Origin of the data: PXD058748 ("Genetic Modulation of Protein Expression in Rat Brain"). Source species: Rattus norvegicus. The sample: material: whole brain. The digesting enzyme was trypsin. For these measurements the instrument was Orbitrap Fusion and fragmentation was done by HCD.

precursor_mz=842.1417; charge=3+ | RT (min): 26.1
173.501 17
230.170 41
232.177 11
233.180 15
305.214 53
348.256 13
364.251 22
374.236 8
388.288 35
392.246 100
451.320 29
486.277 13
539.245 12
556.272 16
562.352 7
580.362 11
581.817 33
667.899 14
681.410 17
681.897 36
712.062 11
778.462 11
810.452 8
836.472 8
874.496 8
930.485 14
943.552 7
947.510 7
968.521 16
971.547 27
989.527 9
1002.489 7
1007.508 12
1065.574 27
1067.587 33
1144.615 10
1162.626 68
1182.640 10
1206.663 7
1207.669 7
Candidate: (+304.21)-SPPSQEK(+304.21)PPGTETEK(+304.21) (0.99)
Theoretical neutral mass: 2523.4002 Da; Precursor mass error: +1.2 ppm; Intensity explained: 62%; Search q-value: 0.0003; Measured neutral mass: 2523.403 Da; Order not shown by the fragments: P2-E6, G10-T11
Fragment matches:
305.214 → cleaved tag
364.251 → a1
392.246 → b1
451.320 → y1
539.245 → internal PPSQE
562.352 → y2-H2O
580.362 → y2
581.817 → y8++
681.410 → y3
681.897 → b7++
810.452 → y4
836.472 → parent-NH3+++
874.496 → internal PSQEK(+304.21)
930.485 → b6
968.521 → y6
971.547 → internal PPSQEK(+304.21)
1065.574 → y7
1144.615 → y8-H2O
1162.626 → y8